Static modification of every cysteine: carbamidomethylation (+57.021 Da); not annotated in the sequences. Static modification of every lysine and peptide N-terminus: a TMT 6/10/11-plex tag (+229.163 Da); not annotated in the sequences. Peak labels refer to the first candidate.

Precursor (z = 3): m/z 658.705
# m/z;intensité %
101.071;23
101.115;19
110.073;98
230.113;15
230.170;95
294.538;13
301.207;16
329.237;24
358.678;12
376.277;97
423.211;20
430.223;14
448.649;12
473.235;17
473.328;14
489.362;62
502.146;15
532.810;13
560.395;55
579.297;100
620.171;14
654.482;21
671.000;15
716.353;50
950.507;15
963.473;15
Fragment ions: 376.277 y1 +K, 489.362 y2 +I, 560.395 y3 +A, 301.207 b1 +A, 579.297 b3 +YD, 716.353 b4 +H, 358.678 b4++, 473.235 b6++ +QT, 230.113 int. QT, 101.071 imm(Q), 110.073 imm(H), 230.170 whole tag
Interpretation: AYDHQTQELVAIK
Posterior probability: 0.99
Other contenders: -
PTMs: only the fixed ones
Molecular formula: C83[13C]8H146N20[15N]2O26
Cleavages seen: 7 of 12
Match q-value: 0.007
Taxon: Homo sapiens
Precursor neutral mass: 1973.093 Da
Residues the ladder does not order: Y2-D3, Q5-T6, Q7-V10

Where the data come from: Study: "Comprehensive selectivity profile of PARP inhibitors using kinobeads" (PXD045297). The sample material stems from Homo sapiens. Proteins were proteolysed with trypsin.